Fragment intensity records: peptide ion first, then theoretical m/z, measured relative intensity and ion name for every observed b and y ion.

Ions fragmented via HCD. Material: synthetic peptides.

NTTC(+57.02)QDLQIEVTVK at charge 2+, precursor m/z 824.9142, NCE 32
147.113[55] <y1>
216.098[77] <b2>
246.181[28] <y2>
347.229[97] <y3>
446.297[39] <y4>
575.340[42] <y5>
688.424[29] <y6>
816.483[73] <y7>
929.567[37] <y8>
1044.594[100] <y9>
1172.652[70] <y10>
1332.683[76] <y11>
1433.730[44] <y12>

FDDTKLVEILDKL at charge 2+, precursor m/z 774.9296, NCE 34
132.102[4] <y1>
260.197[100] <y2>
263.103[40] <b2>
375.224[66] <y3>
378.130[47] <b3>
474.737[4] <b8 2+>
479.177[45] <b4>
488.308[39] <y4>
531.279[5] <b9 2+>
535.845[6] <y9 2+>
586.368[10] <y10 2+>
601.392[22] <y5>
607.272[24] <b5>
643.882[10] <y11 2+>
701.395[8] <y12 2+>
709.382[3] <b12 2+>
720.356[57] <b6>
730.435[24] <y6>
819.425[36] <b7>
829.503[29] <y7>
942.587[33] <y8>
948.467[44] <b8>
1061.551[35] <b9>
1070.682[13] <y9>
1171.730[7] <y10>
1174.635[11] <b10>
1286.757[5] <y11>
1289.662[15] <b11>
1401.784[2] <y12>

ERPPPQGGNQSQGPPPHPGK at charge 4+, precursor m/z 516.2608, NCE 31
147.113[25] <y1>
204.134[15] <y2>
286.151[9] <b2>
289.158[18] <b5 2+>
301.187[100] <y3>
316.679[24] <y6 2+>
353.188[13] <b6 2+>
365.206[34] <y7 2+>
383.204[38] <b3>
393.716[10] <y8 2+>
410.209[27] <b8 2+>
438.246[16] <y4>
467.230[29] <b9 2+>
480.257[10] <b4>
531.260[72] <b10 2+>
535.299[28] <y5>
574.776[35] <b11 2+>
632.352[91] <y6>
638.805[22] <b12 2+>
639.310[16] <b19 3+>
667.316[34] <b13 2+>
679.334[18] <y14 2+>
705.368[24] <b6>
715.842[60] <b14 2+>
729.404[43] <y7>
786.426[63] <y8>

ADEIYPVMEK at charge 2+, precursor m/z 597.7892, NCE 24
147.113[2] <y1>
187.071[27] <b2>
276.155[3] <y2>
302.162[2] <y5 2+>
316.114[51] <b3>
383.694[4] <y6 2+>
407.196[7] <y3>
429.198[19] <b4>
440.236[1] <y7 2+>
504.757[2] <y8 2+>
506.264[2] <y4>
562.271[1] <y9 2+>
592.261[7] <b5>
603.317[67] <y5>
689.314[1] <b6>
766.380[100] <y6>
788.383[1] <b7>
879.464[31] <y7>
919.423[1] <b8>
1008.507[15] <y8>
1048.466[1] <b9>
1123.534[2] <y9>

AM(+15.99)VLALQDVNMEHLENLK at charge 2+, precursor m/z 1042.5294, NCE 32
147.113[12] <y1>
219.080[74] <b2>
260.197[4] <y2>
318.148[100] <b3>
374.240[11] <y3>
431.232[27] <b4>
502.269[31] <b5>
503.282[18] <y4>
616.366[19] <y5>
753.425[28] <y6>
791.898[8] <y13 2+>
827.417[9] <y14 2+>
882.468[10] <y7>
883.959[5] <y15 2+>
933.493[6] <y16 2+>
1013.508[9] <y8>
1127.551[29] <y9>
1226.620[21] <y10>
1341.647[31] <y11>
1469.705[27] <y12>
1582.789[30] <y13>
1653.827[34] <y14>
1766.911[8] <y15>

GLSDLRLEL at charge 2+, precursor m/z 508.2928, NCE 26
132.102[11] <y1>
171.113[26] <b2>
258.145[5] <b3>
261.145[2] <y2>
321.682[1] <b6 2+>
322.211[1] <y5 2+>
373.172[2] <b4>
374.229[1] <y3>
378.224[1] <b7 2+>
423.240[5] <y7 2+>
442.745[3] <b8 2+>
479.782[1] <y8 2+>
486.256[1] <b5>
530.330[9] <y4>
642.357[5] <b6>
643.414[22] <y5>
755.441[6] <b7>
758.441[19] <y6>
845.473[100] <y7>
884.484[16] <b8>

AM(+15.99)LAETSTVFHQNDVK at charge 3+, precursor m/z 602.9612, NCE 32
147.113[54] <y1>
219.080[100] <b2>
246.181[81] <y2>
332.164[29] <b3>
403.201[7] <b4>
444.222[8] <y7 2+>
475.251[17] <y4>
544.280[8] <y9 2+>
587.796[16] <y10 2+>
638.320[31] <y11 2+>
702.841[30] <y12 2+>
738.360[42] <y13 2+>
740.369[37] <y6>
794.902[41] <y14 2+>
887.437[50] <y7>
986.505[25] <y8>
1087.553[14] <y9>
1174.585[18] <y10>
1275.633[14] <y11>

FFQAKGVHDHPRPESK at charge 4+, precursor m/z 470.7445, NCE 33
147.113[34] <y1>
234.145[48] <y2>
295.144[17] <b2>
357.201[13] <y6 2+>
368.184[12] <y9 3+>
420.214[8] <y11 3+>
423.203[6] <b3>
425.730[80] <y7 2+>
460.240[17] <y4>
462.913[15] <y12 3+>
474.246[9] <b12 3+>
483.244[13] <y8 2+>
486.592[31] <y13 3+>
515.759[8] <b9 2+>
529.278[26] <y14 3+>
549.611[6] <b14 3+>
551.773[36] <y9 2+>
578.301[100] <y15 3+>
601.307[8] <y10 2+>
616.341[6] <y5>
629.818[78] <y11 2+>
693.865[43] <y12 2+>
713.394[96] <y6>
729.384[76] <y13 2+>
850.453[36] <y7>
965.480[10] <y8>

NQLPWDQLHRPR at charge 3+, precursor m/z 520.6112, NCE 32
175.119[2] <y1>
243.109[24] <b2>
272.172[4] <y2>
283.169[1] <y4 2+>
339.712[1] <y5 2+>
356.193[8] <b3>
403.741[12] <y6 2+>
428.273[1] <y3>
453.246[1] <b4>
461.254[3] <y7 2+>
554.294[7] <y8 2+>
565.332[1] <y4>
602.820[100] <y9 2+>
644.831[1] <b10 2+>
659.362[28] <y10 2+>
678.416[1] <y5>
723.392[1] <y11 2+>
806.474[1] <y6>
921.501[1] <y7>
1107.581[1] <y8>

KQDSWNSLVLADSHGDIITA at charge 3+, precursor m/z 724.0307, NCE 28
191.103[86] <y2>
304.187[7] <y3>
372.188[4] <b3>
529.767[6] <b9 2+>
706.375[10] <y14 2+>
819.897[4] <b15 2+>
846.374[4] <b7>
877.411[58] <b16 2+>
933.953[100] <b17 2+>
959.458[11] <b8>
990.495[65] <b18 2+>
1058.526[10] <b9>

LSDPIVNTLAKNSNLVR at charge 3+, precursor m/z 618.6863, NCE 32
175.119[8] <y1>
201.123[17] <b2>
274.187[3] <y2>
316.150[8] <b3>
387.271[2] <y3>
413.203[6] <b4>
415.746[3] <y7 2+>
451.264[3] <y8 2+>
501.314[3] <y4>
507.806[3] <y9 2+>
526.287[2] <b5>
558.330[6] <y10 2+>
576.835[1] <b11 2+>
588.346[8] <y5>
615.352[23] <y11 2+>
625.356[1] <b6>
633.856[1] <b12 2+>
664.886[58] <y12 2+>
702.389[21] <y6>
721.428[22] <y13 2+>
739.398[1] <b7>
769.954[100] <y14 2+>
827.468[31] <y15 2+>
830.484[18] <y7>
840.446[1] <b8>
840.470[1] <b16 2+>
870.984[27] <y16 2+>
901.521[28] <y8>
1014.605[14] <y9>
1115.653[10] <y10>
1229.696[22] <y11>
1328.765[10] <y12>
1441.849[1] <y13>

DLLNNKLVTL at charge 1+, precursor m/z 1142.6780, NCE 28
229.118[4] <b2>
342.202[5] <b3>
456.245[6] <b4>
570.288[14] <b5>
573.397[10] <y5>
687.440[6] <y6>
698.383[20] <b6>
801.483[7] <y7>
811.467[83] <b7>
910.536[100] <b8>
914.567[4] <y8>
1011.583[26] <b9>
1027.651[5] <y9>

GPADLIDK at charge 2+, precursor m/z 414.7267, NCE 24
147.113[19] <y1>
155.081[43] <b2>
226.119[17] <b3>
262.140[15] <y2>
341.146[6] <b4>
375.224[13] <y3>
386.216[72] <y7 2+>
454.230[5] <b5>
488.308[17] <y4>
603.335[36] <y5>
674.372[100] <y6>

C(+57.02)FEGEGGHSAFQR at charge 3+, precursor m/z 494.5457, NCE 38
175.119[27] <y1>
303.178[9] <y2>
308.106[9] <b2>
373.191[20] <y6 2+>
401.701[6] <y7 2+>
430.212[17] <y8 2+>
437.149[4] <b3>
450.246[19] <y3>
494.733[5] <y9 2+>
521.283[31] <y4>
523.244[14] <y10 2+>
587.765[7] <y11 2+>
608.315[100] <y5>
745.374[17] <y6>
802.395[12] <y7>
859.417[26] <y8>
988.460[4] <y9>
1045.481[9] <y10>